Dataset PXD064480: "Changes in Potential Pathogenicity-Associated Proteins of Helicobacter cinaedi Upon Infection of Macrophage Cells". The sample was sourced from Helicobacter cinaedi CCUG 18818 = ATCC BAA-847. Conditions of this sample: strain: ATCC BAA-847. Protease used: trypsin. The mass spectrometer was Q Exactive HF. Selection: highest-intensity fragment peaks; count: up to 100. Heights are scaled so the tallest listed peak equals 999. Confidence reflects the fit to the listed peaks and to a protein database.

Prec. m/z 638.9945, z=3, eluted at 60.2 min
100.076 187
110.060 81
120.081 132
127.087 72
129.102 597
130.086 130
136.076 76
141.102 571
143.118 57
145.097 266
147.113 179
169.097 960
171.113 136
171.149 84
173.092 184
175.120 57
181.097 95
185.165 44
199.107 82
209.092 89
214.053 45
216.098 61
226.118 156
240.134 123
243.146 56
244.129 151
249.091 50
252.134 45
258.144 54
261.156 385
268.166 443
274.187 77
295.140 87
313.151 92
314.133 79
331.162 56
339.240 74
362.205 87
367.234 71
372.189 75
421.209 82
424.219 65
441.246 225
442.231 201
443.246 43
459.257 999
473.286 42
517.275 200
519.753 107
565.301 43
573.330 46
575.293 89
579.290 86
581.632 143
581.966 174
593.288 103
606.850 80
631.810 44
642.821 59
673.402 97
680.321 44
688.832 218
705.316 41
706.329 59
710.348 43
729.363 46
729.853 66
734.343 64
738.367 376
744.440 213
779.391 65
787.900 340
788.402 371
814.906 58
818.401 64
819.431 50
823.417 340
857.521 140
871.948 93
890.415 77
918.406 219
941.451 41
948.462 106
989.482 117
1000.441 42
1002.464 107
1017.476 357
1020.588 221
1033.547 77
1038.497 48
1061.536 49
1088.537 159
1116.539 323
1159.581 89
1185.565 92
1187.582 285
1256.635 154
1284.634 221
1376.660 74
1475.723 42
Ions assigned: 147.113 -> y1+; 261.156 -> y2+; 362.205 -> y3+; 459.257 -> y4+; 1033.547 -> y9+; 517.275 -> y9++; 631.810 -> y11++; 1376.660 -> y12+; 688.832 -> y12++; 1475.723 -> y13+; 738.367 -> y13++; 787.900 -> y14++; 823.417 -> y15++; 871.948 -> y16++; 581.632 -> y16+++; 173.092 -> b2+; 129.102 -> y1-H2O+; 130.086 -> y1-NH3+; 243.146 -> y2-H2O+; 244.129 -> y2-NH3+; 441.246 -> y4-H2O+; 442.231 -> y4-NH3+; 680.321 -> y12-NH3++; 729.363 -> y13-H2O++; 729.853 -> y13-NH3++; 779.391 -> y14-NH3++; 814.906 -> y15-NH3++; 252.134 -> b3-H2O+; 145.097 -> a2+; 268.166 -> internal PAV; 295.140 -> internal PTN-H2O; 313.151 -> internal PTN; 367.234 -> internal PAVV; 120.081 -> imm F; 581.966 -> y16+++ M+1; 788.402 -> y14++ M+1
ID: ATPAVVNNDGRDFVPTNK
Confidence in the match: 0.99
Lower-ranked matches: none close
Elemental formula: C82H131N25O28
Monoisotopic mass: 1913.9595 Da
Mass error: +1.1 ppm
Bonds covered: 11 of 17
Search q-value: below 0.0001
Protein's organism: Helicobacter cinaedi
Residues whose order the peaks leave open: A1-T2, N8-D9, G10-V14